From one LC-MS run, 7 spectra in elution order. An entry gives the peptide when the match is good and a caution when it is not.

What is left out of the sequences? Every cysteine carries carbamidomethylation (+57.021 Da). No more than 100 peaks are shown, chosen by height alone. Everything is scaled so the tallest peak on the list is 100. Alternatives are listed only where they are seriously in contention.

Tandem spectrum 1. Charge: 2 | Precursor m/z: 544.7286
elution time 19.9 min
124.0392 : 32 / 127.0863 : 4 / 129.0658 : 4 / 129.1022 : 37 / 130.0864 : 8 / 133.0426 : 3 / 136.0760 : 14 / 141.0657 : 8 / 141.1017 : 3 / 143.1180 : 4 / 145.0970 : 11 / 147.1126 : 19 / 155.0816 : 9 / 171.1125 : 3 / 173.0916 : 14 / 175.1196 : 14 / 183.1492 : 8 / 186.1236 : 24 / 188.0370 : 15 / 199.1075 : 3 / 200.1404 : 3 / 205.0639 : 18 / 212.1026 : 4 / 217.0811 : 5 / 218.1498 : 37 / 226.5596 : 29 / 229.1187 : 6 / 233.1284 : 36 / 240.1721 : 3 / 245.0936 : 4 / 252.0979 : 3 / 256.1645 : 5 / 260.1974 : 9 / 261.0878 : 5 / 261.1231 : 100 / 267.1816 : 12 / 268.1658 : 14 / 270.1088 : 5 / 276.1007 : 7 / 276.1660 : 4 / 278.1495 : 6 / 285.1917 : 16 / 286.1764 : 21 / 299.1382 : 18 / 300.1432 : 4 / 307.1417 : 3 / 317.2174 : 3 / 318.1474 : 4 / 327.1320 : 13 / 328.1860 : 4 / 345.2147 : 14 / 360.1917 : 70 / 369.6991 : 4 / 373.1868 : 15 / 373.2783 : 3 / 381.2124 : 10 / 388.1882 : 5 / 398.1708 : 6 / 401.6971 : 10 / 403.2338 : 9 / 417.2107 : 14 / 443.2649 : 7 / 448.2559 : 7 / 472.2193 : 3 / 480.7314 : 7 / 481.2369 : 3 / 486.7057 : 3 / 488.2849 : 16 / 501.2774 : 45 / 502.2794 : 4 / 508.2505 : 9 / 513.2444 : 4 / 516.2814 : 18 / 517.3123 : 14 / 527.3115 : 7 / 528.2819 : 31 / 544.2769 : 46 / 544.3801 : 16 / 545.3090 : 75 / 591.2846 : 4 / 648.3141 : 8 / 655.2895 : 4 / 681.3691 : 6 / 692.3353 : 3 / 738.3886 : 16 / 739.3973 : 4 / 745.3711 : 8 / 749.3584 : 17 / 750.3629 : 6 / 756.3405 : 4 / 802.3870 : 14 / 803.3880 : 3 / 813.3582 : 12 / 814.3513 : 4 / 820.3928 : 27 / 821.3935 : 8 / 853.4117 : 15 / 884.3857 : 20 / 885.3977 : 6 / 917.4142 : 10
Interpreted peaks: 141.0657 (b2-CH4SO+), 175.1196 (y1+), 205.0639 (b2+), 212.1026 (b3-CH4SO+), 276.1007 (b3+), 398.1708 (y7-H2O++), 508.2505 (y4+), 591.2846 (y5-CH4SO+), 655.2895 (y5+), 692.3353 (y6-CH4SO+), 749.3584 (y7-CH4SO+), 750.3629 (y7-CH4SO+ M+1), 756.3405 (y6+), 813.3582 (y7+), 820.3928 (y8-CH4SO+), 821.3935 (y8-CH4SO+ M+1), 884.3857 (y8+)
Possible identities:
1) GM(ox)AGTM(ox)GFER [0.90]
Mass error: -0.0 ppm | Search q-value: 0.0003

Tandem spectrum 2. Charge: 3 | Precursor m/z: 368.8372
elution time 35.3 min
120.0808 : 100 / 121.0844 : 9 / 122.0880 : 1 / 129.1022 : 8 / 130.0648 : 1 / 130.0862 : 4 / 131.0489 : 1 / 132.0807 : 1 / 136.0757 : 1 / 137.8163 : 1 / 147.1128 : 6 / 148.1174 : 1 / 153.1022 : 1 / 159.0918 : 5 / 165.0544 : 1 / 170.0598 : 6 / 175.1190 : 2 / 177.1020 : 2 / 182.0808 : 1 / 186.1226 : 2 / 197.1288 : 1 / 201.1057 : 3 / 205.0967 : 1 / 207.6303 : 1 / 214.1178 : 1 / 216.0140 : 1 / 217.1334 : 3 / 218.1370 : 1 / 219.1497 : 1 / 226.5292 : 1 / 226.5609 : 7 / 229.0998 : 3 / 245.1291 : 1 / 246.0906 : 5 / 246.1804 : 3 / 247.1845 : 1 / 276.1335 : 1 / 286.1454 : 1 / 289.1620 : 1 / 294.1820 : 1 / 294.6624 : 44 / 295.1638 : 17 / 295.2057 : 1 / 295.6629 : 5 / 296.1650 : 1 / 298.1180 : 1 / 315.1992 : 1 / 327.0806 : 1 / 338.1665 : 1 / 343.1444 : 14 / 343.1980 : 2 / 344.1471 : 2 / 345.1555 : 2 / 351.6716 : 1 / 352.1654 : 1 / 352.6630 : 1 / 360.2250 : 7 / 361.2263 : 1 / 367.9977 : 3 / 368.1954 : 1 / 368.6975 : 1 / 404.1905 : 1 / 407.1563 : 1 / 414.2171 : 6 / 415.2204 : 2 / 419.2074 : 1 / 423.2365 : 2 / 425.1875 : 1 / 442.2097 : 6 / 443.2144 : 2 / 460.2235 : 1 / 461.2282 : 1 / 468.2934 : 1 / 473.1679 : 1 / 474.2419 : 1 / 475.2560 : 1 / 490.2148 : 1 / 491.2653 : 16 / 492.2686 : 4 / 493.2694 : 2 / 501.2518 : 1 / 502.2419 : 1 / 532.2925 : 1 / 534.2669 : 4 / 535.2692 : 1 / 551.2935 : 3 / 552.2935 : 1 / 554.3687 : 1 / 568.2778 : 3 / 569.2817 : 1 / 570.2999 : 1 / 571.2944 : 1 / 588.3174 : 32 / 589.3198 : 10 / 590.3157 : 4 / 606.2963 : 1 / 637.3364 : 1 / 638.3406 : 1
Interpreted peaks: 120.0808 (imm F), 121.0844 (imm F M+1), 122.0880 (imm F M+2), 175.1190 (y1+), 276.1335 (y4++), 289.1620 (y2+), 404.1905 (y3+)
Possible identities:
1) MKFM(ox)FDNR [0.50]
2) M(ox)KFMFDNR [0.25]
3) another sequence or form [0.25]
These differ only in where the modification sits.

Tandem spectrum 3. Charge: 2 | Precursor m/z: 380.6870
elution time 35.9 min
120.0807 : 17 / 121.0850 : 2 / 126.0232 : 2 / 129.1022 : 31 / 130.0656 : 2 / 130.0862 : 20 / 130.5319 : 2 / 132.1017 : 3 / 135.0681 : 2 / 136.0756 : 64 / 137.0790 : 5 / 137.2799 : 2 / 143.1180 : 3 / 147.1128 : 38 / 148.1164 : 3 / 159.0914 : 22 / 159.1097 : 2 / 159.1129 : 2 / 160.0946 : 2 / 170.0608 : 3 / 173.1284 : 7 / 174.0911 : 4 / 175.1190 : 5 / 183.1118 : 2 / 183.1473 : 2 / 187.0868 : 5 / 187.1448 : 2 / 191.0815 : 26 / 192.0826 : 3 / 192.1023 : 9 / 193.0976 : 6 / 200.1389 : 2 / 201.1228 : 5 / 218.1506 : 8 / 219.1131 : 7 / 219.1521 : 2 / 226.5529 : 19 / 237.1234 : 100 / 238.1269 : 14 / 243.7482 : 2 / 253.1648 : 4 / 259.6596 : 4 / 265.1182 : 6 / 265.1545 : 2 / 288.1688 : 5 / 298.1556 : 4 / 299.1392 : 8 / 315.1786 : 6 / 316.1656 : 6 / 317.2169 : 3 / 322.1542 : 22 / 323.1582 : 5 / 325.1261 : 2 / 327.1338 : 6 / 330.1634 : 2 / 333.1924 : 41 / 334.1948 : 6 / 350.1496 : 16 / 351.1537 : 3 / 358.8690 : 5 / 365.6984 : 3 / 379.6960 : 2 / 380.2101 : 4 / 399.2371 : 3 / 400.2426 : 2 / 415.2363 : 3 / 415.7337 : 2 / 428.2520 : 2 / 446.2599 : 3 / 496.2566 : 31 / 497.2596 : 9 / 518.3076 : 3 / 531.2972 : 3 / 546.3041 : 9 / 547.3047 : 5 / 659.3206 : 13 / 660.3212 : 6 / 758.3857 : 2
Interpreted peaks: no ion series assigned
Possible identities: not identified

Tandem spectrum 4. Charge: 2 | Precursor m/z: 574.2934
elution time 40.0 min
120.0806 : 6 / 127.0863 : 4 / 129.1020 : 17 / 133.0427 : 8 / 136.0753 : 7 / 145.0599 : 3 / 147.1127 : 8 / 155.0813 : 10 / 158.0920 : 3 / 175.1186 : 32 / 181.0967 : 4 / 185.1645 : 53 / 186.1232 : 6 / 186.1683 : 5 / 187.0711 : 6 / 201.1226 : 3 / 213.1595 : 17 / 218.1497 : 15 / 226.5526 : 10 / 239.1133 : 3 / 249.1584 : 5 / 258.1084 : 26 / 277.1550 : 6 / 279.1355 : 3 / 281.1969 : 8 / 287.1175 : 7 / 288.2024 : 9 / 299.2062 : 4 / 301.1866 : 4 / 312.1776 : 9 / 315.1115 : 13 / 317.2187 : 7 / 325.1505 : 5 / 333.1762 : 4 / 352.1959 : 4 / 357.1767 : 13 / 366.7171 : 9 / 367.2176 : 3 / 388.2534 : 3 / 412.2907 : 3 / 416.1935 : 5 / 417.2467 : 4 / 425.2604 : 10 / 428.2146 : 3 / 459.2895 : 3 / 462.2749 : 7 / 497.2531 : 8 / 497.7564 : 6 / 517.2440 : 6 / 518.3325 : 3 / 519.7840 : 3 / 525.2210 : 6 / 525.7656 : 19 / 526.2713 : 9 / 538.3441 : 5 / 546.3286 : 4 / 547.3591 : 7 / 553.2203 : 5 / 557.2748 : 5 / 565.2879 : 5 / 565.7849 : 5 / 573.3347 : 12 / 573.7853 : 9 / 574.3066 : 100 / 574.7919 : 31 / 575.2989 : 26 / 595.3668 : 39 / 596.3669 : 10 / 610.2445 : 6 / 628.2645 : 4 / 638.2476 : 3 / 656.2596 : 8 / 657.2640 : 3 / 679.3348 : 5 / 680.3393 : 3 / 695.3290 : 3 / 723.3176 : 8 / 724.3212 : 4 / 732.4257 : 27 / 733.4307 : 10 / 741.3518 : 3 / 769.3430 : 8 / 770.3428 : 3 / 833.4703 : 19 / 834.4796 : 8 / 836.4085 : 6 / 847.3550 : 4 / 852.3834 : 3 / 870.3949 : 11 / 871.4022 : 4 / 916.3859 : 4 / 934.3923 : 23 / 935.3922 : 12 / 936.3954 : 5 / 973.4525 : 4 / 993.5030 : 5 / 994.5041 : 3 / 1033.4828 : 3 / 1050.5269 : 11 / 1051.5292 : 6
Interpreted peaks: no ion series assigned
Possible identities: none found

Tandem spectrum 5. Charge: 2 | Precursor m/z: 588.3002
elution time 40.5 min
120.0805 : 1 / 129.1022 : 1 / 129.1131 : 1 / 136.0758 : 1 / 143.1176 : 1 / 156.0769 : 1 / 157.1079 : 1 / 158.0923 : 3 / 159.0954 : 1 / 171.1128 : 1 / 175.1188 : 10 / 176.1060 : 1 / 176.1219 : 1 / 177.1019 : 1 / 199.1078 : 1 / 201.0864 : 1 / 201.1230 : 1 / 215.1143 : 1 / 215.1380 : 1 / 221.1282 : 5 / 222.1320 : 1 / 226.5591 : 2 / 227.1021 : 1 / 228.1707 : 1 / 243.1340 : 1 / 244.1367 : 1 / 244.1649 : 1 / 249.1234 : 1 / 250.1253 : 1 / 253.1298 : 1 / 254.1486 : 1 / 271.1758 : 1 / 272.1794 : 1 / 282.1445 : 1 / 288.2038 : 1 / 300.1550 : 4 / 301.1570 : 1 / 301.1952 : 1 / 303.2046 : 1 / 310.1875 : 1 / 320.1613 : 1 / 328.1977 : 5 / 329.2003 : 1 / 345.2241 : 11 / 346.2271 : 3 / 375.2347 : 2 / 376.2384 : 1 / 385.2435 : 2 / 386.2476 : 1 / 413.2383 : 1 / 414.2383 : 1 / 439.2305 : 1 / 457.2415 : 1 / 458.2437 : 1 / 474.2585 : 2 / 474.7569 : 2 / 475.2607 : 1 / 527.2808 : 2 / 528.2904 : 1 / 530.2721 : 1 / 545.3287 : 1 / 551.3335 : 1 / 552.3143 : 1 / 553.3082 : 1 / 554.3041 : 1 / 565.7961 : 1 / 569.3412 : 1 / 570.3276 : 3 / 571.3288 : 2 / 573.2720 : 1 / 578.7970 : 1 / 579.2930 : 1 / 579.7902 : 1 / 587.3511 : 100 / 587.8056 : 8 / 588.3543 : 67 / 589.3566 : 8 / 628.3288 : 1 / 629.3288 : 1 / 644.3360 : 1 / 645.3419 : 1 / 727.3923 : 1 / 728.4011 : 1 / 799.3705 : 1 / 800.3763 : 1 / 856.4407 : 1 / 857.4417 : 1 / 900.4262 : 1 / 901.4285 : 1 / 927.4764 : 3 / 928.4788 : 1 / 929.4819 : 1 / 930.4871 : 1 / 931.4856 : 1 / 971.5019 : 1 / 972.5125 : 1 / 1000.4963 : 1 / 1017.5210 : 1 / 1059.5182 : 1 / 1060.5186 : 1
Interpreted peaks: 120.0805 (imm F), 129.1022 (y1-H2O+), 221.1282 (a2+), 222.1320 (a2+ M+1), 244.1649 (y2+), 249.1234 (b2+), 250.1253 (b2+ M+1), 320.1613 (b3+), 527.2808 (y5+), 628.3288 (y6+), 629.3288 (y6+ M+1), 727.3923 (y7+), 728.4011 (y7+ M+1), 856.4407 (y8+), 857.4417 (y8+ M+1), 927.4764 (y9+), 928.4788 (y9+ M+1), 929.4819 (y9+ M+2), 930.4871 (y9+ M+3)
Possible identities:
1) TFAEVTPEGPK [0.85]
2) another sequence or form [0.15]
Mass error: -1.0 ppm | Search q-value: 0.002

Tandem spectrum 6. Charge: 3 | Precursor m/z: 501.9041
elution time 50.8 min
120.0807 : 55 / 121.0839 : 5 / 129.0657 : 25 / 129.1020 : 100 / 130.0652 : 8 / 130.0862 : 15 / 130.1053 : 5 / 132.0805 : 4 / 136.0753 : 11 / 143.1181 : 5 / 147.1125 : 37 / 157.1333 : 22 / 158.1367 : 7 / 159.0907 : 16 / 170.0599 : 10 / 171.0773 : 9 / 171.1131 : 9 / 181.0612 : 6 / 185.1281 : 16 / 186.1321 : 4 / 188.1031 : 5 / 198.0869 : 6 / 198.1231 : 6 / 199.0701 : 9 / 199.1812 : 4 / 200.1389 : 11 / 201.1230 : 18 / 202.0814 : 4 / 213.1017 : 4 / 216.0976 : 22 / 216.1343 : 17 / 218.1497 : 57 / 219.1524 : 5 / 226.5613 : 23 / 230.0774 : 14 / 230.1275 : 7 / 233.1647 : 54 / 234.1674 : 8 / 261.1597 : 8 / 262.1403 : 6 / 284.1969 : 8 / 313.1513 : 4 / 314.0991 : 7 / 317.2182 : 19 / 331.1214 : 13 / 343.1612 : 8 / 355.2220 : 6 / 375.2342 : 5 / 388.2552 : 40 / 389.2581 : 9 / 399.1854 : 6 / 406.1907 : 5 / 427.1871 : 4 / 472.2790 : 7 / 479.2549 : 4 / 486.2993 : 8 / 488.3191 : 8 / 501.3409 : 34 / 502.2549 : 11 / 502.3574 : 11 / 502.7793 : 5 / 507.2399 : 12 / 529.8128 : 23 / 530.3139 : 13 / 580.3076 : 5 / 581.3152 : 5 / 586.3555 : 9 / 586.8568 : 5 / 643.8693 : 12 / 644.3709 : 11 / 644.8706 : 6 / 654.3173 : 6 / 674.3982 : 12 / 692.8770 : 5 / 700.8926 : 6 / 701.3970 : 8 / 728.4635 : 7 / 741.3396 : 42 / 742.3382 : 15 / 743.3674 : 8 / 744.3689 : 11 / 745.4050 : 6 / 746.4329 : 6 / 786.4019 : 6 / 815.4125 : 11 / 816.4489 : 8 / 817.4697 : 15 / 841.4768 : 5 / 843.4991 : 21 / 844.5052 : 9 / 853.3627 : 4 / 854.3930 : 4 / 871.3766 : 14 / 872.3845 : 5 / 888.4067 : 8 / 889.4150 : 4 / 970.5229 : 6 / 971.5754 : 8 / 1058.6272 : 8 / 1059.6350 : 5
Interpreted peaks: no ion series assigned
Possible identities: no peptide assigned

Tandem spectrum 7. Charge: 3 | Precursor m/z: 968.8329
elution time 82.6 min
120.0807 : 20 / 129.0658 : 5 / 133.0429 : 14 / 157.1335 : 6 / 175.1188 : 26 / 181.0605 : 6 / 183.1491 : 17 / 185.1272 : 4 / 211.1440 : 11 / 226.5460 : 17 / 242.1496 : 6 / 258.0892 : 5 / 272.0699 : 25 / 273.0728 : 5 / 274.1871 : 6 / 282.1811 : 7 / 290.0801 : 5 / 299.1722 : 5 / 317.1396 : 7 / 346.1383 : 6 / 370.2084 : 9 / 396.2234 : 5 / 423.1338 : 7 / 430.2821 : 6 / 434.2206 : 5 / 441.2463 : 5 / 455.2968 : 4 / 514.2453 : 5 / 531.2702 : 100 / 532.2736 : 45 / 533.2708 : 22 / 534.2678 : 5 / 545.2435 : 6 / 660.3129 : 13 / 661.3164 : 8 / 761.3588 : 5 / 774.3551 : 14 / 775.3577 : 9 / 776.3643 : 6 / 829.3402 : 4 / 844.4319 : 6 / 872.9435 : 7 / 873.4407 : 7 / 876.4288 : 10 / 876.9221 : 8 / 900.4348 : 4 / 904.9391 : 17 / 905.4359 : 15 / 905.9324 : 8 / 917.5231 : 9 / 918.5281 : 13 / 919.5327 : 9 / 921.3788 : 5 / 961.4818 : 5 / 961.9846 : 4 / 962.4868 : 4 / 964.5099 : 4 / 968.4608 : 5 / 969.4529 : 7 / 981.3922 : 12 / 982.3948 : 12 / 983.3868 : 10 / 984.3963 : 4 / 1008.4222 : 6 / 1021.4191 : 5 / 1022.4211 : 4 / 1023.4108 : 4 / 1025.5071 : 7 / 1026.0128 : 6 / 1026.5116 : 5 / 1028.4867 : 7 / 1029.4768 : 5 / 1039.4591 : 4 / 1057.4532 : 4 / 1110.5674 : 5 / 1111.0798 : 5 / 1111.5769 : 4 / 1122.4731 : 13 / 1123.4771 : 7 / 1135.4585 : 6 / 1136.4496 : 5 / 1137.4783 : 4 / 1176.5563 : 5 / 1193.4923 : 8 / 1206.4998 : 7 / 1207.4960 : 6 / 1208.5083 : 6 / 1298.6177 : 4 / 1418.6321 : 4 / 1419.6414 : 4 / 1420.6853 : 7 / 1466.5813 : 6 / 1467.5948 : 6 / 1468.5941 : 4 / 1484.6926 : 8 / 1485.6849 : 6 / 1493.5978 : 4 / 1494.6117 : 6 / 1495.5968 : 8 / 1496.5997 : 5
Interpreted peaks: 157.1335 (a2+), 175.1188 (y1+), 185.1272 (b2+), 242.1496 (b3+), 370.2084 (b5+), 430.2821 (y4+), 844.4319 (y18-CH4SO++), 872.9435 (y19-CH4SO++), 873.4407 (y19-CH4SO++ M+1), 876.4288 (y18++), 900.4348 (y8+), 904.9391 (y19++), 905.4359 (y19++ M+1), 905.9324 (y19++ M+2), 961.4818 (y20++), 961.9846 (y20++ M+1), 962.4868 (y20++ M+2), 1025.5071 (y22++), 1026.0128 (y22++ M+1), 1026.5116 (y22++ M+2), 1028.4867 (y10+), 1110.5674 (y24++), 1298.6177 (y13+), 1420.6853 (y15-CH4SO+), 1484.6926 (y15+), 1485.6849 (y15+ M+1)
Possible identities:
1) AIGAGLAMGIGAIGPGIGEGNVGAHAM(ox)DAIAR [0.98]
Mass error: +0.8 ppm | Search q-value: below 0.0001

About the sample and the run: Taxonomy: Fervidobacterium pennivorans DSM 9078. Recorded for this sample: strain: DSM 9078; genome: CP003260. Enzyme: trypsin. Analysis was carried out on Orbitrap Exploris 480.